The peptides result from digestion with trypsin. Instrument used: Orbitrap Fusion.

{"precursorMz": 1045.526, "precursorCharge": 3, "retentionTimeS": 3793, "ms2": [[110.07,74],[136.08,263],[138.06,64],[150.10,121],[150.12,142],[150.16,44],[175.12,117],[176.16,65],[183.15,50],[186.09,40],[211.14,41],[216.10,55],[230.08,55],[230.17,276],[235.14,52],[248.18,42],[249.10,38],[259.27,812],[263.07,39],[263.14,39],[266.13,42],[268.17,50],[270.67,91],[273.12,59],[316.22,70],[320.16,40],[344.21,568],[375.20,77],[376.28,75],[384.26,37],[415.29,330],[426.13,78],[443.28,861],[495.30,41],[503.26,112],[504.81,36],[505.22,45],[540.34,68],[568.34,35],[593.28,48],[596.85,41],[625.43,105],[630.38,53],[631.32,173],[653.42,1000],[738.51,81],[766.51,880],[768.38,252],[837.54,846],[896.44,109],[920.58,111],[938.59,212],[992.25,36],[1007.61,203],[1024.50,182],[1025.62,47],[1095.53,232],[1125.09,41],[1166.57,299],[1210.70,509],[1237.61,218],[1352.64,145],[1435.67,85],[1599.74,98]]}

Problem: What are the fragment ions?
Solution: y1 +R at 175.12 | y3 +AE at 375.20 | y4 +Q at 503.26 | y5 +Q at 631.32 | y6 +H at 768.38 | y7 +Q at 896.44 | y8 +Q at 1024.50 | y9 +A at 1095.53 | y10 +A at 1166.57 | y11 +A at 1237.61 | y12 +D at 1352.64 | b1 +[+229.1629]-N at 344.21 | b2 +V at 443.28 | b3 +P at 540.34 | b4 +I at 653.42 | b5 +I at 766.51 | b6 +A at 837.54 | b7 +T at 938.59 | b8 +S at 1025.62 | b10 +QG at 1210.70 | y13-CH4SO at 1435.67 | b7-H2O at 920.58 | b8-H2O at 1007.61 | a1 at 316.22 | a2 at 415.29 | a4 at 625.43 | a5 at 738.51 | int. PI-CO at 183.15 | int. QG at 186.09 | int. PI at 211.14 | int. SQ at 216.10 | int. YV-CO at 235.14 | int. M[+15.9949]D at 263.07 | int. YV at 263.14 | int. QH at 266.13 | int. SQG at 273.12 | int. GYV at 320.16 | int. YM[+15.9949]D at 426.13 | Imm-H at 110.07 | Imm-Y at 136.08 | tag ion at 230.17

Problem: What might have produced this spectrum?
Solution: [+229.1629]-NVPIIATSQGYVYM[+15.9949]DAAAQQHQQAER (99%)

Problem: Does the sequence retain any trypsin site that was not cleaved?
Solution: No site was missed.